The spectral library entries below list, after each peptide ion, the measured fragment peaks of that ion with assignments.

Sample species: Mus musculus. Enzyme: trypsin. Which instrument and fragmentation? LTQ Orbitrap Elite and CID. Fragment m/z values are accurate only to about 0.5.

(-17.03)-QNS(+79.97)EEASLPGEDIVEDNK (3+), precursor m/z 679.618
284.09,43 461.53,47 484.27,51 505.23,150 [y4] 512.24,51
549.34,165 [y10-H2O++] 550.28,61 558.41,1000 [y10++] 559.24,73 567.40,62
586.38,50 [y5-H2O] 604.11,303 [y5] 605.13,87 [y5 isotope] 606.28,54 611.41,53
615.01,183 [y11++] 621.60,74 624.10,53 [b6-H3PO4] 630.05,143 631.11,130
634.46,42 635.34,63 636.40,61 640.99,197 641.80,99
644.36,66 646.63,328 [precursor-H3PO4+++] 647.33,254 650.96,158 651.63,52
652.27,59 654.42,88 657.51,43 658.22,45 658.93,94
659.98,46 661.26,205 662.26,365 663.31,108 667.94,236
668.79,47 670.03,93 670.77,53 694.01,83 [y13++] 708.53,276 [b13-H2O++]
709.45,48 717.53,82 [y6 or b13++] 718.42,75 721.71,44 722.36,154 [b6]
758.65,59 767.02,70 [b14++] 791.33,124 [b7-H2O] 806.29,46 809.39,115 [b7]
810.28,41 [b7 isotope] 831.46,46 [b15++] 832.46,61 [y7] 872.26,48 889.67,41
904.19,296 [b8-H2O] 905.25,113 [b8-H2O isotope] 922.30,59 [b8] 1115.57,63 [y10]
Assignment confidence: 99%